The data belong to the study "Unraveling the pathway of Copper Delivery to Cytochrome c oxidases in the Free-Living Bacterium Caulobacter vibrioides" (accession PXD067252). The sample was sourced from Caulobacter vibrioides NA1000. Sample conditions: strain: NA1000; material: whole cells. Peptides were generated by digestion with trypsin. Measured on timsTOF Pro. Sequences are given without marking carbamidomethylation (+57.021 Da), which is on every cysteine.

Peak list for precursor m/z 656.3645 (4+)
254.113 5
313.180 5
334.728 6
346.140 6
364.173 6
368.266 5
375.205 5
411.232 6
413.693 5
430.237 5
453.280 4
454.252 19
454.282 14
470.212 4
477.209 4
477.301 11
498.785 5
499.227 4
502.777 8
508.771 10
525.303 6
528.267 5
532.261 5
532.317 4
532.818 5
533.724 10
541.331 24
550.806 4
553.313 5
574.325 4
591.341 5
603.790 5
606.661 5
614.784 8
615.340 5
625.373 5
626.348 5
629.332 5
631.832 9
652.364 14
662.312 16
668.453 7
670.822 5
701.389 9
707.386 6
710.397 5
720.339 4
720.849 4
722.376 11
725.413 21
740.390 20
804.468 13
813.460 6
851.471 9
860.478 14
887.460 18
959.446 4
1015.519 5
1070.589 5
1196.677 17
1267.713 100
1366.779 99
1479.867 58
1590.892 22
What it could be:
1. GKGPLAESFQQLVADEQRPILVAR | 90%
PTMs: none | Share of listed intensity explained: 55% | Cleavages seen: 11 of 23 | Protein match: Universal stress protein family (CCNA_01519, A0A0H3C898) | Observed mass: 2621.429 Da | Order not fixed by the main ion series: G1-L5, A6-S8, E16-R18, P19-I20, L21-R24
Fragment annotation: y6 668.453, y6++ 334.728, y9++ 541.331, y10 1196.677, y11 1267.713, y12 1366.779, y13 1479.867, y14++ 804.468, b5 453.280, b8 740.390, b9 887.460, b10 1015.519, b20+++ 722.376, y9-H2O++ 532.317, y9-NH3++ 532.818, y14-NH3 1590.892